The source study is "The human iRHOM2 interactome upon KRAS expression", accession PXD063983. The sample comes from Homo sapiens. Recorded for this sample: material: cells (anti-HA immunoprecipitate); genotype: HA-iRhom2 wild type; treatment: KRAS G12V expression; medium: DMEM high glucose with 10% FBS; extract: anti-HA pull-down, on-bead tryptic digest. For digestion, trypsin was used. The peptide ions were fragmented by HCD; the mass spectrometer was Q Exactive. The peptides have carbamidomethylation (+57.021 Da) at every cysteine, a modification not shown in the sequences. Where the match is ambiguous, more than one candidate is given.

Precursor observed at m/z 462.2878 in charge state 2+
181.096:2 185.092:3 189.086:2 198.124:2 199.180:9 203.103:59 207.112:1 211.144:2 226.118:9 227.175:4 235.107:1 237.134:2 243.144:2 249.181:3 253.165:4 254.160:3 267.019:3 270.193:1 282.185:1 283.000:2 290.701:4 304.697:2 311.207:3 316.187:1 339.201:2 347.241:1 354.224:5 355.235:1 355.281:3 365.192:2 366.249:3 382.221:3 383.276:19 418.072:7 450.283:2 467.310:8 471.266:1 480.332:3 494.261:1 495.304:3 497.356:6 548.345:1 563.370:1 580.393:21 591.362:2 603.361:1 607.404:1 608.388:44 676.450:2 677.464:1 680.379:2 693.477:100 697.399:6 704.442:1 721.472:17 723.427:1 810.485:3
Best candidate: LLRPQLPS
P(correct): 0.99
Modified residues: none; Molecular formula: C42H74N12O11; Calculated monoisotopic mass: 922.5600 Da; Precursor error: +1.1 ppm; Share of listed intensity explained: 82%; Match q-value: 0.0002; Protein: Intermembrane lipid transfer protein VPS13C (VPS13C, Q709C8); Taxon: Homo sapiens; Observed mass: 922.561 Da
Fragment annotation:
| m/z | ion |
|---|---|
| 185.092 | y2-H2O |
| 198.124 | int PQ-CO |
| 199.180 | a2 |
| 203.103 | y2 |
| 211.144 | int LP |
| 226.118 | int PQ |
| 227.175 | b2 |
| 254.160 | int RP |
| 270.193 | int LR |
| 304.697 | b5(2+) |
| 316.187 | y3 |
| 339.201 | int PQL |
| 355.281 | a3 |
| 366.249 | b3-NH3 |
| 382.221 | int RPQ |
| 383.276 | b3 |
| 480.332 | b4 |
| 495.304 | int LRPQ |
| 580.393 | a5 |
| 591.362 | b5-NH3 |
| 608.388 | b5 |
| 680.379 | y6-NH3 |
| 693.477 | a6 |
| 697.399 | y6 |
| 704.442 | b6-NH3 |
| 721.472 | b6 |
| 810.485 | y7 |